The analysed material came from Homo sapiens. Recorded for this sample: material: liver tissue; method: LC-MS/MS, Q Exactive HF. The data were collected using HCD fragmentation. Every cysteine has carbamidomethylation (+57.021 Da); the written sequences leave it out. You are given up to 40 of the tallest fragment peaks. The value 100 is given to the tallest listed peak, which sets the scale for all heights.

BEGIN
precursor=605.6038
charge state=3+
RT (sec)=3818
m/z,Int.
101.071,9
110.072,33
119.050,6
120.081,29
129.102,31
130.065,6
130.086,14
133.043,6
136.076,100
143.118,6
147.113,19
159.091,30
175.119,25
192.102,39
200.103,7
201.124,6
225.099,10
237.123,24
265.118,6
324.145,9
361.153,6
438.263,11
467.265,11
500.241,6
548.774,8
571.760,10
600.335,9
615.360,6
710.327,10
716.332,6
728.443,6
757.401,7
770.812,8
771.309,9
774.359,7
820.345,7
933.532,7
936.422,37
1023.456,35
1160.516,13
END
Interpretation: YTGFWHSPECEFVR (prob. 99%)
PTMs: only the fixed ones; Precursor mass error: +0.7 ppm; Matched intensity: 61%; Bond coverage: 7 of 13; Protein: Argininosuccinate synthase (ASS1, P00966); Observed mass: 1813.790 Da; Residues whose order the peaks leave open: Y1-T2, G3-W5, P8-E9, C10-F12
Peak identities: 110.072 -> Imm-H, 120.081 -> Imm-F, 133.043 -> Imm-C(cam), 136.076 -> Imm-Y, 159.091 -> Imm-W, 175.119 -> y1, 225.099 -> HS internal, 237.123 -> a2, 265.118 -> b2, 324.145 -> WH internal, 571.760 -> y9-H2O++, 710.327 -> y5, 771.309 -> b12++, 936.422 -> y7, 1023.456 -> y8, 1160.516 -> y9